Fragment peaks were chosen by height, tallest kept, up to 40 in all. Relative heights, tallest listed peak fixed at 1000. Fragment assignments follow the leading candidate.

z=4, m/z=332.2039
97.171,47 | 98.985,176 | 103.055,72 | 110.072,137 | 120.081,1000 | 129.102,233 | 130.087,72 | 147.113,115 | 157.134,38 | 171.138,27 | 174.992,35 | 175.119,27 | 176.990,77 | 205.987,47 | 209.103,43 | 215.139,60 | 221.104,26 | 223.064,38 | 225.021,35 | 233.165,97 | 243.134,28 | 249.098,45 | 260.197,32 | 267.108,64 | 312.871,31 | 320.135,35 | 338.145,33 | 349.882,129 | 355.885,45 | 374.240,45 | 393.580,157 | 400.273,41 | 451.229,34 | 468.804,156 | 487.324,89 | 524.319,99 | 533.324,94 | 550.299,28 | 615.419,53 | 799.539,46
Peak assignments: 147.113 y1 +K, 260.197 y2 +L, 374.240 y3 +N, 487.324 y4 +L, 615.419 y5 +K, 799.539 y7 +AL, 400.273 y7^2, 468.804 y8^2 +H, 312.871 y8^3, 533.324 y9^2 +E, 355.885 y9^3, 393.580 y10^3 +I, 129.102 y1-18, 130.087 y1-17, 524.319 y9-18^2, 233.165 a2, 209.103 int(HA), 215.139 int(IE-28), 243.134 int(IE), 249.098 int(EH-18), 267.108 int(EH), 320.135 int(EHA-18), 338.145 int(EHA), 451.229 int(IEHA), 110.072 imm H, 120.081 imm F
Top hit: FIEHALKLNLK (confidence 99%)
Mods: none
Molecular formula: C63H104N16O15
Calculated mass: 1324.7867 Da
Explained intensity: 78%
Backbone bonds with an ion: 9 of 10
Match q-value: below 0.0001
Protein: Protein clueless (clu, A1ZAB5)
Residues: 1251-1261
Protein's organism: Drosophila melanogaster
Measured neutral mass: 1324.786 Da

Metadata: The sample was taken from Drosophila melanogaster. The enzyme used for digestion was trypsin. Spectra were acquired by HCD fragmentation; the instrument was Q Exactive Plus.